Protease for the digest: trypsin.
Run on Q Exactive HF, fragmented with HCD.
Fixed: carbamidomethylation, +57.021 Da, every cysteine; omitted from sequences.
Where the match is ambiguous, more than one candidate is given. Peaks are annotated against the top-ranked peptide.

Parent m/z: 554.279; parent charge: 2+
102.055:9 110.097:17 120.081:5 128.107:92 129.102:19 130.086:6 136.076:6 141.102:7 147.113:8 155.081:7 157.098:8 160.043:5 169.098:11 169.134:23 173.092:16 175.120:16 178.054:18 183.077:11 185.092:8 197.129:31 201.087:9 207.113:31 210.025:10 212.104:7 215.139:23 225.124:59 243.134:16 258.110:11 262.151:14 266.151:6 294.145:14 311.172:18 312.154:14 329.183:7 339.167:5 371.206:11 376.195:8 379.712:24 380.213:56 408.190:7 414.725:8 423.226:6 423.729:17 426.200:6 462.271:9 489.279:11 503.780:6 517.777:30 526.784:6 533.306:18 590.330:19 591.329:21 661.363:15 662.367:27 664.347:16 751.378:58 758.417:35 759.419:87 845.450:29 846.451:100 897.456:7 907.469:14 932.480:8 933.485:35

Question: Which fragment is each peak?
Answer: a(1) (102.055) | a(2) (173.092) | y(1) (175.120) | b(2)-H2O (183.077) | b(2) (201.087) | b(3) (258.110) | y(2) (262.151) | b(4)-H2O (339.167) | y(7)++ (376.195) | b(5)-H2O (426.200) | y(4) (462.271) | y(5) (533.306) | y(6) (664.347) | y(7) (751.378) | y(9) (907.469)

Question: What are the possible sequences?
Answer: EAGVSMATVSR
P(correct): 99%

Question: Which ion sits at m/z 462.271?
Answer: The m/z 462.271 peak is y(4), meaning the last 4 residues (TVSR), charge 1+.